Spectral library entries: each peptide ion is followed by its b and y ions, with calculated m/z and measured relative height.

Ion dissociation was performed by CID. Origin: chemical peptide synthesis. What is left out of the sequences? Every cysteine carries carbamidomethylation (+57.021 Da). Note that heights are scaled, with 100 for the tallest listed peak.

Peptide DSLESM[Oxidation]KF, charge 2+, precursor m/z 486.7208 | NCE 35
166.086 ... 27 (y1)
203.066 ... 17 (b2)
294.181 ... 13 (y2)
316.150 ... 14 (b3)
329.149 ... 5 (y5++)
385.691 ... 56 (y6++)
404.181 ... 23 (b7++)
429.207 ... 9 (y7++)
441.217 ... 16 (y3)
445.193 ... 44 (b4)
528.249 ... 94 (y4)
532.225 ... 4 (b5)
657.291 ... 100 (y5)
679.260 ... 9 (b6)
770.375 ... 42 (y6)
807.355 ... 42 (b7)

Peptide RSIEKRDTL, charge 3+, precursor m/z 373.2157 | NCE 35
132.102 ... 8 (y1)
233.150 ... 19 (y2)
244.140 ... 4 (b2)
307.685 ... 23 (b5++)
316.690 ... 100 (y5++)
357.224 ... 23 (b3)
385.735 ... 4 (b6++)
443.249 ... 81 (b7++)
481.269 ... 4 (y8++)
486.267 ... 72 (b4)
493.773 ... 46 (b8++)
504.278 ... 7 (y4)
614.362 ... 3 (b5)
632.373 ... 8 (y5)

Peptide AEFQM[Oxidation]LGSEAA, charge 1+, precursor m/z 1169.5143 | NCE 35
547.272 ... 4 (y6)
623.249 ... 5 (b5)
694.308 ... 7 (y7)
736.333 ... 16 (b6)
793.355 ... 12 (b7)
822.366 ... 3 (y8)
880.387 ... 20 (b8)
969.435 ... 13 (y9)
1009.430 ... 72 (b9)
1080.467 ... 100 (b10)

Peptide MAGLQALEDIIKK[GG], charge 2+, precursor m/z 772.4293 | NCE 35
260.106 ... 15 (b3)
261.156 ... 34 (y1)
373.190 ... 11 (b4)
389.251 ... 78 (y2)
486.790 ... 1 (y7++)
501.249 ... 15 (b5)
502.335 ... 42 (y3)
572.286 ... 16 (b6)
586.338 ... 5 (y9++)
615.419 ... 35 (y4)
642.355 ... 1 (b12++)
642.880 ... 7 (y10++)
671.390 ... 30 (y11++)
685.370 ... 19 (b7)
706.909 ... 12 (y12++)
730.446 ... 54 (y5)
814.413 ... 12 (b8)
859.488 ... 79 (y6)
929.440 ... 21 (b9)
972.572 ... 69 (y7)
1042.524 ... 30 (b10)
1043.609 ... 100 (y8)
1155.608 ... 47 (b11)
1171.668 ... 38 (y9)
1283.703 ... 13 (b12)
1284.752 ... 10 (y10)
1341.774 ... 5 (y11)

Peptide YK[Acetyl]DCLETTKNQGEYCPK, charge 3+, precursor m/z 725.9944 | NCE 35
244.166 ... 2 (y2)
334.176 ... 10 (b2)
404.196 ... 2 (y3)
449.203 ... 5 (b3)
498.216 ... 2 (y8++)
562.264 ... 3 (y9++)
567.260 ... 5 (y4)
609.234 ... 1 (b4)
612.788 ... 4 (y10++)
648.300 ... 2 (b10++)
663.311 ... 12 (y11++)
696.302 ... 3 (y5)
712.330 ... 7 (b11++)
753.324 ... 12 (y6)
784.375 ... 7 (y13++)
805.362 ... 2 (b13++)
851.360 ... 3 (b6)
864.390 ... 17 (y14++)
881.382 ... 4 (y7)
921.904 ... 100 (y15++)
952.408 ... 2 (b7)
995.425 ... 9 (y8)
1006.956 ... 9 (y16++)
1053.456 ... 2 (b8)
1181.551 ... 1 (b9)
1224.568 ... 1 (y10)

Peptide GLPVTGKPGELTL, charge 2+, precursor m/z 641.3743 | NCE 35
233.150 ... 2 (y2)
268.166 ... 3 (b3)
346.234 ... 1 (y3)
367.234 ... 4 (b4)
468.282 ... 10 (b5)
525.303 ... 6 (b6)
556.322 ... 100 (y11++)
575.827 ... 16 (b12++)
612.864 ... 4 (y12++)
629.350 ... 15 (y6)
653.398 ... 5 (b7)
757.445 ... 3 (y7)
807.472 ... 2 (b9)
814.467 ... 19 (y8)
915.515 ... 17 (y9)
936.515 ... 4 (b10)
1014.583 ... 4 (y10)
1049.599 ... 6 (b11)
1111.636 ... 2 (y11)

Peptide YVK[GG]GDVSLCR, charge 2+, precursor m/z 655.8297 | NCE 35
263.139 ... 4 (b2)
335.150 ... 5 (y2)
448.234 ... 5 (y3)
505.277 ... 36 (b3)
524.764 ... 100 (y8++)
535.266 ... 20 (y4)
562.298 ... 2 (b4)
574.298 ... 10 (y9++)
634.334 ... 15 (y5)
677.325 ... 4 (b5)
749.361 ... 8 (y6)
776.394 ... 7 (b6)
806.383 ... 70 (y7)
863.426 ... 2 (b7)
976.510 ... 3 (b8)
1048.520 ... 16 (y8)
1136.541 ... 2 (b9)